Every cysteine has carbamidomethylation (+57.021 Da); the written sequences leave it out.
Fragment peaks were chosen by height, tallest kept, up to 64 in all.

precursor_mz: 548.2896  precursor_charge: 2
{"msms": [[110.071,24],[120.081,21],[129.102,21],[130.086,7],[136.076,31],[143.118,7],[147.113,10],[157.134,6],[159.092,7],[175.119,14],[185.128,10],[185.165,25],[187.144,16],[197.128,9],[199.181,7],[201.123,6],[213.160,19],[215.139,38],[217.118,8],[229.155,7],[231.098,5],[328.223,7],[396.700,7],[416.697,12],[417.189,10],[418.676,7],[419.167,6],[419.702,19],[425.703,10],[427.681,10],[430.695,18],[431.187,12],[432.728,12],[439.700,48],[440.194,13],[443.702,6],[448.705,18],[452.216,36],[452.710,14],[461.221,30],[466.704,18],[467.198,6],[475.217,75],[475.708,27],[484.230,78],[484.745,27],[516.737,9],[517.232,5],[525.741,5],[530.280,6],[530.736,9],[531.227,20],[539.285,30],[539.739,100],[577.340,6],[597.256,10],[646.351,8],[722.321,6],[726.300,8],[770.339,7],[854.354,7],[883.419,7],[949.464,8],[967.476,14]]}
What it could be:
- VIILGDSGVGK plus a calcium ion in place of two protons (+37.947 Da), site not determined, probability 0.35
Neutral mass: 1094.565 Da
Peak labels: y1-H2O+ (129.102); y1-NH3+ (130.086); y1+ (147.113); a2+ (185.165); b2+ (213.160); precursor-H2O++ (539.285); y8+ (770.339); y9+ (883.419); b10+ (949.464)

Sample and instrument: Species of origin: Bos taurus. Limited proteolysis coupled to mass spectrometry (LiP-MS) was used to map structural changes in the rod cyclic nucleotide-gated channel when it binds calmodulin, directly in native bovine rod outer segment membranes. Membrane suspensions were incubated with increasing amounts of calmodulin (0-3 ug) and briefly digested with proteinase K (LiP), or mock-treated with water as trypsin-only controls, in quadruplicates. The sample: material: rod outer segment membranes. Digestion of the proteins employed trypsin. Measured on Orbitrap Exploris 480 (HCD).